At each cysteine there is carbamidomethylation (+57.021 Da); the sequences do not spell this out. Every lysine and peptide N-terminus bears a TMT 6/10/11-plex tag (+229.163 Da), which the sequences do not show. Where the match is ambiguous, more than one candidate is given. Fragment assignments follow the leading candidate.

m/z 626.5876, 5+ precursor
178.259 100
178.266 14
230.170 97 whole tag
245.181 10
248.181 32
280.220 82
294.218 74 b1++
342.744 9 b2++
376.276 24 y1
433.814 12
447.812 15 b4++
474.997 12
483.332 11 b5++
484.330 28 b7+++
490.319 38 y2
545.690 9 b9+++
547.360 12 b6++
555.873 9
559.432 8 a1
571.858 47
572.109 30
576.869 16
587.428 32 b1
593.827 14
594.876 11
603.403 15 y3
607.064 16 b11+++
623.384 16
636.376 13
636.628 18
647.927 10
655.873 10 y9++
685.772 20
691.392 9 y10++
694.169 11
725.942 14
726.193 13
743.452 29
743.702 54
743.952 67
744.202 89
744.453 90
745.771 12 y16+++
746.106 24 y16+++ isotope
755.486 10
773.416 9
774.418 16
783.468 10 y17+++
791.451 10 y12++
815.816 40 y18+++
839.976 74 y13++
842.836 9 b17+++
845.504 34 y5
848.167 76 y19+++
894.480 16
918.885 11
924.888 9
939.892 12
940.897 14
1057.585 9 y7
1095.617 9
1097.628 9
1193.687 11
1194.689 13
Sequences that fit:
1) KPPLAQKPSIAPRPDNQLNK: 99%
Chemical formula: C130[13C]16H246N34[15N]4O36 | Theoretical neutral mass: 3127.9005 Da | Explained intensity: 42% | Observed mass: 3127.902 Da | Residues whose order the peaks leave open: P12-R13, P14-D15, N16-Q17

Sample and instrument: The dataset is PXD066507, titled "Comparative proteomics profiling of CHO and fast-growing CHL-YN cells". Species sampled: Cricetulus griseus. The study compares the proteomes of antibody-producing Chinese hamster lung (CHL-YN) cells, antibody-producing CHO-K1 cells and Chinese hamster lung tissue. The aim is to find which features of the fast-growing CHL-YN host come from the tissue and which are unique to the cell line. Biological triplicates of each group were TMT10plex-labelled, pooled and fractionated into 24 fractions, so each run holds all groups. Recorded for this sample: tmt channels: CHO-K1-IgG cells, CHL-YN-IgG cells, lung tissue (triplicates); fraction: 23. Proteins were digested with trypsin. Measured on Orbitrap Fusion Lumos (HCD).